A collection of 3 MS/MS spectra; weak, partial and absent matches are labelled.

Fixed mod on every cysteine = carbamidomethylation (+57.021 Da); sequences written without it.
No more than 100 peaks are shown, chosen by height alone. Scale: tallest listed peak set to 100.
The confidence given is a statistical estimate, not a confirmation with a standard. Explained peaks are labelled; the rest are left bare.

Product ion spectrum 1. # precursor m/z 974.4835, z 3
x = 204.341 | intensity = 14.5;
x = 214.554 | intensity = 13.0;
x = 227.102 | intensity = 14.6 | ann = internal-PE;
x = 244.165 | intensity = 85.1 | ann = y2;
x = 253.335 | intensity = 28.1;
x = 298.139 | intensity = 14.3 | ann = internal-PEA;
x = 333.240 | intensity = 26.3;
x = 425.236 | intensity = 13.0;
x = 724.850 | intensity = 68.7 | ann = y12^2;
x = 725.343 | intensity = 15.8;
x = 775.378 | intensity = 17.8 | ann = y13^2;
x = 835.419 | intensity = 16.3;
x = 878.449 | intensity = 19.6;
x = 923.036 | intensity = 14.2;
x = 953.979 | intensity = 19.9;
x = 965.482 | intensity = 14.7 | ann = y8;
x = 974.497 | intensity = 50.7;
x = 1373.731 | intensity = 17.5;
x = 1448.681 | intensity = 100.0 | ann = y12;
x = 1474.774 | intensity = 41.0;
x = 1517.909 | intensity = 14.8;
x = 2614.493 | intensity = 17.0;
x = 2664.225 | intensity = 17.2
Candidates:
1. YGSLNLDGLKDPVTPEAWNEMFSIPK, 60%

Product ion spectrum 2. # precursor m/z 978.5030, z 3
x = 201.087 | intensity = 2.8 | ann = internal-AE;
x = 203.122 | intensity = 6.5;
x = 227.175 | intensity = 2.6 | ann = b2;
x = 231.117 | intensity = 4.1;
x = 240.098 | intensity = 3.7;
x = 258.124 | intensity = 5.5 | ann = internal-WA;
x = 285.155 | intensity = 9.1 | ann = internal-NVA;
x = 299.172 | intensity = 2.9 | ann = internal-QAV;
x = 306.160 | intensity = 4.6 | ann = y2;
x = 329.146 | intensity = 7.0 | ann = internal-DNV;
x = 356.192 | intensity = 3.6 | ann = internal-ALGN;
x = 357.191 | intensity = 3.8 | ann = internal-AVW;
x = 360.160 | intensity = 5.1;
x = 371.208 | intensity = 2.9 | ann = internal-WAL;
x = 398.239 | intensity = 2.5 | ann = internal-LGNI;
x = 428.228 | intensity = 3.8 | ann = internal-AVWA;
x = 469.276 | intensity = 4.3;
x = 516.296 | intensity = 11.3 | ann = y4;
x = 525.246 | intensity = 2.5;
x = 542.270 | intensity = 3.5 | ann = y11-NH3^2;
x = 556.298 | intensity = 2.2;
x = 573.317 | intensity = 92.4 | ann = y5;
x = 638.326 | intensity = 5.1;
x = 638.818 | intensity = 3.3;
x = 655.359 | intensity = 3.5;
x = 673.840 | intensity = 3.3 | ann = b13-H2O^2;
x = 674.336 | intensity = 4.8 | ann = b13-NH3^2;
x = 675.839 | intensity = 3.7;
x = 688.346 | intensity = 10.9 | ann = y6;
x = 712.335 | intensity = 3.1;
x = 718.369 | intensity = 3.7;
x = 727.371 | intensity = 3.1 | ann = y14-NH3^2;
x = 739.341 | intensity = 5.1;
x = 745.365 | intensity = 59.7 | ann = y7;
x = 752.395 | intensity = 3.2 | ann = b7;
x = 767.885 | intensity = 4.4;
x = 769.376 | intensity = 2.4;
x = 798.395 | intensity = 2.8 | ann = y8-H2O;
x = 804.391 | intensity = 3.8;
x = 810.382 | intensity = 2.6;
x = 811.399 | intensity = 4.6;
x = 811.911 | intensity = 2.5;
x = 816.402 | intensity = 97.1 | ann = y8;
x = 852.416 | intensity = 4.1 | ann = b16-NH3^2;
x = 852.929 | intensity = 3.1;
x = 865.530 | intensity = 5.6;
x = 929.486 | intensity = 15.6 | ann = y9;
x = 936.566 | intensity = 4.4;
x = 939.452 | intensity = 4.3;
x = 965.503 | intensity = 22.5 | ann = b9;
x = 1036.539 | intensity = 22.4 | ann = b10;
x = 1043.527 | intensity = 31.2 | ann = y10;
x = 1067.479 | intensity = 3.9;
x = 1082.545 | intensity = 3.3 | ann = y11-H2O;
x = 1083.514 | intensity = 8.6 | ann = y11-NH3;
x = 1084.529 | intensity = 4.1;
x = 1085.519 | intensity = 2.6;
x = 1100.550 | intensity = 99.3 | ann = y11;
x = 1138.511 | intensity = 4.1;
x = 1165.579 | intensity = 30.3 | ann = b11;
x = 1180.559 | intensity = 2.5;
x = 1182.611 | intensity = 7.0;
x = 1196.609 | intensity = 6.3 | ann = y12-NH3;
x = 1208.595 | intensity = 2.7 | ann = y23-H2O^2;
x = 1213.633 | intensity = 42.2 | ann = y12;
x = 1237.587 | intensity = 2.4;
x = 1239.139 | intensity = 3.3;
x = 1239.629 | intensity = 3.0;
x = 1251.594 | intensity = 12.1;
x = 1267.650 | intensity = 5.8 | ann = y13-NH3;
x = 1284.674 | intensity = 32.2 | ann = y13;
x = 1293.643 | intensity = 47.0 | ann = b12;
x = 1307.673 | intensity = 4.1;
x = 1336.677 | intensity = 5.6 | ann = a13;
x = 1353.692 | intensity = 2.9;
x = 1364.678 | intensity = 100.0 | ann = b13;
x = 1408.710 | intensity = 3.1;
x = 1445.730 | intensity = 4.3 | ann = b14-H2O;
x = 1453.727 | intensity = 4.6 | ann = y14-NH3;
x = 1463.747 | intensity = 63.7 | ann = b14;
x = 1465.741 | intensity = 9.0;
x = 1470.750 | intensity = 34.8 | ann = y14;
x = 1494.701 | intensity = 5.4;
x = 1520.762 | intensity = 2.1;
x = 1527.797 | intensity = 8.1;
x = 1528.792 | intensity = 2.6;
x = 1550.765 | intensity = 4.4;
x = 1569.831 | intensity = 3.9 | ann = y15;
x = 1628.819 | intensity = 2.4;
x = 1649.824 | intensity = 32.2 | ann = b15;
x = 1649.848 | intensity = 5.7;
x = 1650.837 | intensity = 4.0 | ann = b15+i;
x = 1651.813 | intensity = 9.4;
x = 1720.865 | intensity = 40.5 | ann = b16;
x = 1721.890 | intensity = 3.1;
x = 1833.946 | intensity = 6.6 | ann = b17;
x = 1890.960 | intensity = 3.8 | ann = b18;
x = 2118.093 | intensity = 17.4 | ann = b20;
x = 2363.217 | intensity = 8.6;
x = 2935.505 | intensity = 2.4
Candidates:
1. LLSSVHDNVAEQAVWALGNIAGDGPLMR, 99%
Organism: Nematostella vectensis

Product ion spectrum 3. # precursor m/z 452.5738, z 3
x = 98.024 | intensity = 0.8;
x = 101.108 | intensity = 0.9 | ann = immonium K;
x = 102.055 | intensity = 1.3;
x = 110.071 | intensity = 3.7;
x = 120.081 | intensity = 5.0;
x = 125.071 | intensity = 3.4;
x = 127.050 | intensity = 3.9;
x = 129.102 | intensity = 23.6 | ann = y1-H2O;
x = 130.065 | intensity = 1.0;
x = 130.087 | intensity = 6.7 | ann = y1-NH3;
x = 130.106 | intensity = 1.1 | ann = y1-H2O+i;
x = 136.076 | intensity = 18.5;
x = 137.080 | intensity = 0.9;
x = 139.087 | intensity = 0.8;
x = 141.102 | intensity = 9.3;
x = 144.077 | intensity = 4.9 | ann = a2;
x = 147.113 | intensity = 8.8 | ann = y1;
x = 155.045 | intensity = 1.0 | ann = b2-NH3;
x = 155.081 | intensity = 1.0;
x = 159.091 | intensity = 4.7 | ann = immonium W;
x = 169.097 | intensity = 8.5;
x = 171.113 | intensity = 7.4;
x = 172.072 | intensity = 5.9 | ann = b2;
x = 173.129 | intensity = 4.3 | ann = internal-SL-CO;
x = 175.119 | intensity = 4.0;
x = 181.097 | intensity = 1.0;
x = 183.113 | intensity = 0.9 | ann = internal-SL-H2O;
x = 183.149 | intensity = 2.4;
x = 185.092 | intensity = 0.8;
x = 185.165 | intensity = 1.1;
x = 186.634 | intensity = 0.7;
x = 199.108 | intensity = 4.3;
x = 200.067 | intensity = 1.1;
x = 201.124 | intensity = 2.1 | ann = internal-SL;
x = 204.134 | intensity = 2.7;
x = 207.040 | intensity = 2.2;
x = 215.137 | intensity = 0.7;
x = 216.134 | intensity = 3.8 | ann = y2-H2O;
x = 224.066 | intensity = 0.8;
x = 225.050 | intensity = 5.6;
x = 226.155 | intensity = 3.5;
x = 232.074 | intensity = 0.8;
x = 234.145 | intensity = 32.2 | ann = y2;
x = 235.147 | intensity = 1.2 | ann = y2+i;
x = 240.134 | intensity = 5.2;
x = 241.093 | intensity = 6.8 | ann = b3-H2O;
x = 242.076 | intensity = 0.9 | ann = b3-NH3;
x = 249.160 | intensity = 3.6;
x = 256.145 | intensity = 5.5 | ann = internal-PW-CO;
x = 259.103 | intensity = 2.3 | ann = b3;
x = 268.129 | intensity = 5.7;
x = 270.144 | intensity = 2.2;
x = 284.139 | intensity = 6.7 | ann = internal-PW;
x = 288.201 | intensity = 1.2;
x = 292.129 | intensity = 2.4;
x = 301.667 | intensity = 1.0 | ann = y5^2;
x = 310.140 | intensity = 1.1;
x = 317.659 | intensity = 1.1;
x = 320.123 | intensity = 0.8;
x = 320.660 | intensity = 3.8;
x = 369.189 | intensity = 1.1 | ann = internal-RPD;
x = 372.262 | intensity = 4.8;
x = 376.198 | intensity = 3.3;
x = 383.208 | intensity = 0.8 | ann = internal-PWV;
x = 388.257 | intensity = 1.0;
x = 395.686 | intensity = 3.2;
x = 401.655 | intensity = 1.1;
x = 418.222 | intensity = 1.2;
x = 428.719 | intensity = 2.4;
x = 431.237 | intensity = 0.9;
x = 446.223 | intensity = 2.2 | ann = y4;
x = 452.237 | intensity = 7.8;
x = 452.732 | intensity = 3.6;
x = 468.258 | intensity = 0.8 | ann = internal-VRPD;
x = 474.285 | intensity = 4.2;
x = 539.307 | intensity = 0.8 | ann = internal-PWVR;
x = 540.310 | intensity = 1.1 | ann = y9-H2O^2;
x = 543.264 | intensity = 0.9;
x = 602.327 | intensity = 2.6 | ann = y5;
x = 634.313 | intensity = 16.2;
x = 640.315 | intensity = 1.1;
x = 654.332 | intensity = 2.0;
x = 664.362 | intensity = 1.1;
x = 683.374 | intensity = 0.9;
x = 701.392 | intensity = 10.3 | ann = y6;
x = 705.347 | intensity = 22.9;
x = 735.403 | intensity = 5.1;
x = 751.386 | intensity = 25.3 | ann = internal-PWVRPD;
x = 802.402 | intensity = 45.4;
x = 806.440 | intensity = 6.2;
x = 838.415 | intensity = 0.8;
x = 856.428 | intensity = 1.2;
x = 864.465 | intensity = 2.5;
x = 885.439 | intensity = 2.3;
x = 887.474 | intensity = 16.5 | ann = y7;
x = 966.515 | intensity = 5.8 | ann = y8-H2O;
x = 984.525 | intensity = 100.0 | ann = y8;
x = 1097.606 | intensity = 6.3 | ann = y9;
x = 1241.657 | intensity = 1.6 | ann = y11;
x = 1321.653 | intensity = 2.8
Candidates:
1. NGSLPWVRPDSK, 99%
Organism: Nematostella vectensis

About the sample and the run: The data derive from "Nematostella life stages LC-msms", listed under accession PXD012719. Derived from Nematostella vectensis. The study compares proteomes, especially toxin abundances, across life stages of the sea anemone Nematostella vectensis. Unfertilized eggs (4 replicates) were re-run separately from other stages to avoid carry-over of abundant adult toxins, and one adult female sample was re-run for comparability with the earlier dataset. The digestion used trypsin. The spectra were recorded on Q Exactive. Fragments with a clear isotope pattern were recalculated as singly charged ions.